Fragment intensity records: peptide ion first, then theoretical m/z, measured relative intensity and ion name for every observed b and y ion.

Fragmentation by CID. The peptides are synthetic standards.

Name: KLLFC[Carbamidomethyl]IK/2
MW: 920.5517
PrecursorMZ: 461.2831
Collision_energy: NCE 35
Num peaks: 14
147.11 3 y1
242.19 7 b2
260.20 2 y2
331.69 1 b5^2
340.69 1 y5^2
355.27 4 b3
397.24 1 y6^2
420.23 6 y3
502.34 2 b4
567.30 26 y4
662.37 3 b5
680.38 100 y5
775.45 11 b6
793.46 95 y6

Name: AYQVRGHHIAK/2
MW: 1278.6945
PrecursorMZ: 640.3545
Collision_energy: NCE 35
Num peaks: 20
218.15 15 y2
331.23 6 y3
338.18 2 b6^2
462.23 2 b4
468.29 7 y4
475.24 60 b8^2
531.78 84 b9^2
567.30 100 b10^2
604.84 14 y10^2
618.34 52 b5
662.37 8 y6
675.36 3 b6
812.42 33 b7
818.47 3 y7
917.54 5 y8
949.48 18 b8
1045.60 1 y9
1062.56 32 b9
1133.60 6 b10
1208.66 1 y10

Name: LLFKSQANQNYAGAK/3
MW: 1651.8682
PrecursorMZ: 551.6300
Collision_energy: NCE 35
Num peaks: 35
218.15 1 y2
227.18 10 b2
255.14 1 y5^2
275.17 2 y3
295.19 1 b5^2
346.21 3 y4
359.22 1 b6^2
374.24 3 b3
376.19 1 y7^2
394.74 2 b7^2
433.21 4 y8^2
451.76 4 b8^2
468.73 5 y9^2
502.34 4 b4
509.27 6 y5
515.79 9 b9^2
572.81 2 b10^2
576.28 6 y11^2
589.37 1 b5
623.31 10 y6
640.32 3 y12^2
654.34 2 b11^2
713.86 100 y13^2
717.43 3 b6
718.37 2 b13^2
751.37 6 y7
753.89 3 b14^2
770.40 10 y14^2
788.47 3 b7
865.42 2 y8
902.51 2 b8
936.45 1 y9
1030.57 1 b9
1064.51 1 y10
1151.54 1 y11

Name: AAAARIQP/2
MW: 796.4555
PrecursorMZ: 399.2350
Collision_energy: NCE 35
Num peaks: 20
116.07 12 y1
143.08 7 b2
214.12 2 b3
221.13 1 b5^2
244.13 3 y2
257.16 1 y4^2
277.67 1 b6^2
285.16 3 b4
292.68 1 y5^2
328.20 13 y6^2
341.70 48 b7^2
357.21 4 y3
363.72 4 y7^2
441.26 4 b5
513.31 4 y4
554.34 6 b6
584.35 5 y5
655.39 25 y6
682.40 100 b7
726.43 1 y7

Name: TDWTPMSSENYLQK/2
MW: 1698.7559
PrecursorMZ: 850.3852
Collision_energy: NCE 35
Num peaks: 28
275.17 1 y2
388.26 2 y3
403.16 5 b3
441.22 1 y7^2
504.21 18 b4
550.26 1 y9^2
551.32 2 y4
598.78 10 y10^2
601.26 1 b5
649.31 5 y11^2
665.36 3 y5
732.30 3 b6
742.35 11 y12^2
794.40 4 y6
799.86 1 y13^2
819.33 3 b7
881.44 8 y7
906.37 1 b8
968.47 9 y8
1035.41 1 b9
1099.51 3 y9
1149.45 1 b10
1196.56 100 y10
1297.61 11 y11
1312.52 3 b11
1425.60 2 b12
1483.69 1 y12
1553.66 3 b13

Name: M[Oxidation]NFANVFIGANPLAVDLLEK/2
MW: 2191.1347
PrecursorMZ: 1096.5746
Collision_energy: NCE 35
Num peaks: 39
389.24 2 y3
409.15 4 b3
480.19 2 b4
502.32 4 y4
556.32 1 y10^2
594.23 3 b5
617.35 16 y5
620.35 1 y12^2
693.30 24 b6
716.42 11 y6
750.43 1 y14^2
787.46 11 y7
799.96 1 y15^2
840.37 9 b7
856.98 1 y16^2
892.50 1 y17^2
900.54 2 y8
953.45 29 b8
966.04 3 y18^2
997.59 42 y9
1010.48 5 b9
1081.51 12 b10
1111.64 31 y10
1182.67 15 y11
1195.56 14 b11
1239.69 100 y12
1292.61 1 b12
1352.78 32 y13
1405.69 3 b13
1476.73 5 b14
1499.85 61 y14
1575.80 10 b15
1598.92 7 y15
1690.83 2 b16
1712.96 9 y16
1784.00 5 y17
1803.91 2 b17
1916.99 3 b18
1931.06 1 y18

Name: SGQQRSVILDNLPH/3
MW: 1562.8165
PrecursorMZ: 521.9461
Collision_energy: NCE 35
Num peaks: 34
156.08 2 y1
240.63 1 y4^2
253.13 12 y2
273.12 2 b3
279.14 2 b5^2
298.15 1 y5^2
322.66 3 b6^2
354.69 47 y6^2
366.21 6 y3
372.19 51 b7^2
401.18 1 b4
411.23 54 y7^2
428.74 97 b8^2
460.76 2 y8^2
480.26 20 y4
485.28 62 b9^2
542.79 23 b10^2
557.28 7 b5
582.33 4 y10^2
595.28 100 y5
599.81 12 b11^2
644.31 4 b6
646.36 13 y11^2
656.35 23 b12^2
704.88 3 b13^2
708.37 87 y6
710.39 10 y12^2
743.38 55 b7
821.45 53 y7
856.46 28 b8
920.52 1 y8
969.55 1 b9
1007.55 1 y9
1084.57 1 b10

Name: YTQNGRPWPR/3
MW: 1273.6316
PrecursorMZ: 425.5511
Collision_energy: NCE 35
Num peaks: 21
175.12 3 y1
265.12 19 b2
272.17 2 y2
278.16 3 y4^2
356.21 2 y5^2
360.67 5 b6^2
384.72 9 y6^2
393.18 5 b3
409.20 2 b7^2
441.74 18 y7^2
458.25 1 y3
502.24 1 b8^2
505.77 100 y8^2
550.77 1 b9^2
555.30 6 y4
556.29 42 y9^2
564.24 1 b5
711.40 1 y5
720.34 1 b6
768.43 1 y6
817.40 1 b7

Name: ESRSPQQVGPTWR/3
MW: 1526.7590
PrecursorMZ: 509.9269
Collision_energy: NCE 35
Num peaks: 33
175.12 1 y1
181.10 1 y2^2
187.10 1 b3^2
217.08 1 b2
279.14 3 b5^2
280.15 11 y4^2
308.66 15 y5^2
343.17 8 b6^2
358.20 11 y6^2
361.20 3 y2
373.18 3 b3
407.20 12 b7^2
422.23 8 y7^2
456.73 51 b8^2
460.22 1 b4
462.25 2 y3
485.24 26 b9^2
486.26 3 y8^2
534.78 1 y9^2
557.27 1 b5
559.30 54 y4
578.30 2 y10^2
584.29 2 b11^2
616.32 100 y5
656.35 2 y11^2
677.33 1 b12^2
685.33 4 b6
699.87 2 y12^2
715.39 25 y6
813.38 2 b7
843.45 10 y7
912.45 1 b8
969.47 1 b9

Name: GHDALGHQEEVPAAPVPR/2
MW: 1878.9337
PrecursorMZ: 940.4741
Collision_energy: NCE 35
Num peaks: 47
272.17 2 y2
310.11 3 b3
371.24 1 y3
381.15 5 b4
468.27 16 y9^2
468.29 16 y4
473.21 1 b9^2
494.24 11 b5
537.73 1 b10^2
539.33 8 y5
551.26 7 b6
587.27 1 b11^2
596.82 1 y11^2
610.37 3 y6
635.79 1 b12^2
665.35 3 y12^2
671.31 2 b13^2
688.32 14 b7
693.86 2 y13^2
706.83 1 b14^2
707.42 100 y7
750.40 2 y14^2
755.36 1 b15^2
785.92 21 y15^2
804.89 1 b16^2
806.49 23 y8
816.37 15 b8
843.43 26 y16^2
853.42 1 b17^2
911.96 2 y17^2
935.53 3 y9
945.42 3 b9
1064.57 23 y10
1074.46 18 b10
1173.53 65 b11
1192.63 21 y11
1270.58 2 b12
1329.69 19 y12
1341.62 6 b13
1386.71 38 y13
1412.66 16 b14
1499.80 9 y14
1509.71 1 b15
1570.83 5 y15
1608.78 6 b16
1685.86 2 y16
1705.83 1 b17

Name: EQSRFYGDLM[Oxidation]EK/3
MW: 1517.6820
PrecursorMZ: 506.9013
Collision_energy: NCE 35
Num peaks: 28
147.11 1 y1
212.10 1 y3^2
251.12 1 b4^2
258.11 2 b2
268.64 1 y4^2
276.16 2 y2
326.15 2 y5^2
354.67 18 y6^2
406.19 2 b6^2
423.19 6 y3
436.20 9 y7^2
492.21 1 b8^2
501.24 3 b4
509.73 1 y8^2
536.27 10 y4
548.76 1 b9^2
587.78 4 y9^2
622.27 1 b10^2
631.30 47 y10^2
648.31 1 b5
651.30 12 y5
686.80 1 b11^2
695.33 1 y11^2
708.32 100 y6
811.37 1 b6
868.39 1 b7
871.39 8 y7
1018.46 1 y8

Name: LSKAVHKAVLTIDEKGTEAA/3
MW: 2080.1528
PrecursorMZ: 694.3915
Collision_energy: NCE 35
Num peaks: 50
201.12 1 b2
250.17 1 b5^2
290.13 2 y3
318.70 1 b6^2
329.22 4 b3
353.17 1 y7^2
382.74 10 b7^2
391.18 1 y4
400.26 7 b4
410.69 2 y8^2
418.26 10 b8^2
448.20 2 y5
467.23 1 y9^2
467.80 46 b9^2
499.32 10 b5
517.75 2 y10^2
524.34 61 b10^2
574.86 40 b11^2
576.30 13 y6
623.83 9 y12^2
631.40 100 b12^2
636.38 21 b6
659.35 35 y13^2
705.34 17 y7
723.40 10 y14^2
753.44 17 b14^2
764.48 7 b7
791.93 21 y15^2
817.49 21 b15^2
820.37 72 y8
835.51 5 b8
841.46 19 y16^2
846.00 7 b16^2
876.98 33 y17^2
896.52 20 b17^2
933.45 59 y9
934.58 33 b9
941.03 6 y18^2
961.04 75 b18^2
996.56 24 b19^2
1034.50 47 y10
1047.67 8 b10
1147.58 18 y11
1148.71 12 b11
1246.65 4 y12
1261.80 1 b12
1317.69 3 y13
1376.83 1 b13
1445.78 1 y14
1505.87 1 b14

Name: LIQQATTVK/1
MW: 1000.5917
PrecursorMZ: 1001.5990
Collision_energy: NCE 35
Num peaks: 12
347.23 15 y3
355.23 25 b3
448.28 62 y4
483.29 44 b4
519.31 49 y5
554.33 99 b5
647.37 42 y6
655.38 43 b6
756.43 39 b7
775.43 100 y7
855.49 81 b8
888.51 5 y8

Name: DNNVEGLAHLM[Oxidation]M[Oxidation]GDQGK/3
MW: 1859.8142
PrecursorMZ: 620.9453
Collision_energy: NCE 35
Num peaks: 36
204.13 1 y2
224.11 1 y4^2
230.08 10 b2
326.14 2 y6^2
332.19 2 y3
344.12 8 b3
399.66 1 y7^2
443.19 22 b4
447.22 2 y4
456.20 4 y8^2
475.72 2 b9^2
504.24 3 y5
524.73 9 y9^2
532.26 2 b10^2
560.25 21 y10^2
572.23 8 b5
605.78 7 b11^2
629.25 1 b6
645.30 32 y12^2
651.28 3 y6
707.81 2 b13^2
709.82 100 y13^2
742.34 4 b7
759.36 21 y14^2
765.32 2 b14^2
798.31 2 y7
813.37 4 b8
816.38 27 y15^2
829.35 1 b15^2
857.86 3 b16^2
873.40 3 y16^2
950.43 1 b9
1048.46 1 y9
1063.52 1 b10
1232.58 1 y11
1517.71 1 y14